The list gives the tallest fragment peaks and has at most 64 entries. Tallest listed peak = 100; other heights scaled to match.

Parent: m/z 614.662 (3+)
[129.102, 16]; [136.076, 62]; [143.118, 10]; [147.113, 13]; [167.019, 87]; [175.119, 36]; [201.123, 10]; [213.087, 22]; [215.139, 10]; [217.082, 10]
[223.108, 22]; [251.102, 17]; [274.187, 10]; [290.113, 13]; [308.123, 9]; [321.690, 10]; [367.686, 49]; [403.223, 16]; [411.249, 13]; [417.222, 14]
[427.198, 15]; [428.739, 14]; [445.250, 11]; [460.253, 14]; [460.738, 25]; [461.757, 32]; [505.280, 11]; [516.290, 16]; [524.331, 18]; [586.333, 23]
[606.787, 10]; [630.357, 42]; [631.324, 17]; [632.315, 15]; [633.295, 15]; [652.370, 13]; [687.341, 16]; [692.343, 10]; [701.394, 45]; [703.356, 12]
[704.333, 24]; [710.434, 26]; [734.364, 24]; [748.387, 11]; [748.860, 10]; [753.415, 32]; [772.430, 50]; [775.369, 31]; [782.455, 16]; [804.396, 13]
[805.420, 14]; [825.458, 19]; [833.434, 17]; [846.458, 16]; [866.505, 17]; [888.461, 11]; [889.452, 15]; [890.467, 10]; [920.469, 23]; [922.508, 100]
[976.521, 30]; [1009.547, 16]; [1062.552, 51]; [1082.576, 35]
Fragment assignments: 175.12 (y1+ +R), 274.19 (y2+ +V), 411.25 (y3+ +H), 524.33 (y4+ +L), 710.43 (y6+ +SV), 825.46 (y7+ +D), 922.51 (y8+ +P), 461.76 (y8++), 1009.55 (y9+ +S), 505.28 (y9++), 734.36 (b6+), 367.69 (b6++), 833.43 (b7+ +V), 417.22 (b7++), 920.47 (b8+ +S), 460.74 (b8++), 143.12 (a2+), 136.08 (immonium Y)
Suggested sequence: LGRPYM[+15.9949]VSPDSVLHVR
Match probability: 99%
Runners-up: none
Mods: oxidation on M6
Molecular formula: C81H132N24O23S
Monoisotopic mass: 1840.9618 Da
Intensity explained: 35%
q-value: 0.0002
Measured neutral mass: 1840.964 Da
Order taken from the database: L1-M6, S11-V12
Likely co-fragmented peptide: YSGFAAGLGVER (2+, m/z 613.81): 251.10 (b2+), 308.12 (b3+), 460.25 (y4+), 630.36 (y6+), 701.39 (y7+), 772.43 (y8+), 976.52 (y10+)

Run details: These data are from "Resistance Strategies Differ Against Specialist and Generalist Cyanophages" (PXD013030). The sample: organism: Synechococcus; treatment: uninfected. Proteins were cut into peptides with trypsin. Instrument: Q Exactive (fragmentation by HCD).